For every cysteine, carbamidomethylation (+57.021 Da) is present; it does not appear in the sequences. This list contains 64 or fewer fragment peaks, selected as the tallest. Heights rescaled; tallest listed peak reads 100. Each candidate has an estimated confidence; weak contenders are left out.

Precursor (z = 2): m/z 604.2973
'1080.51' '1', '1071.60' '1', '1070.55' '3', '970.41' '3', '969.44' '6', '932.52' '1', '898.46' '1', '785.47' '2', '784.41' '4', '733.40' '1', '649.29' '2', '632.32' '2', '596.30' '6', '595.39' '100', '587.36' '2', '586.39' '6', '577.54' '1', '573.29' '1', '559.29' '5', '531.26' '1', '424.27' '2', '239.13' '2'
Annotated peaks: 559.29 [y4], 784.41 [y6], 969.44 [y8], 1070.55 [y9], 239.13 [b2], 649.29 [b6], 932.52 [b8], 632.32 [b6-NH3], 595.39 [precursor-H2O 2+], 785.47 [y6 13C], 970.41 [y8 13C], 1071.60 [y9 13C]
Ranked matches:
#1 HTANPQPWEK, 99%
Modified residues: none; Formula: C54H78N16O16; Backbone bonds with an ion: 5 of 9; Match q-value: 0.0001

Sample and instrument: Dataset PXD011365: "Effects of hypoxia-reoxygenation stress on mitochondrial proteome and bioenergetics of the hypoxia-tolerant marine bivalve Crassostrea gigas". The sample comes from Magallana gigas. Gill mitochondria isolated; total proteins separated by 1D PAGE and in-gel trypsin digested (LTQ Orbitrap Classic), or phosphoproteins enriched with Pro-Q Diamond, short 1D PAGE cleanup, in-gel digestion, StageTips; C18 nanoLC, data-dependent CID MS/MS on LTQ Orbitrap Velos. Recorded for this sample: material: gill mitochondria; extract: phosphoprotein-enriched mitochondrial proteins. Enzyme used for proteolysis: trypsin. MS2 resolution: low (0.5 m/z tolerance).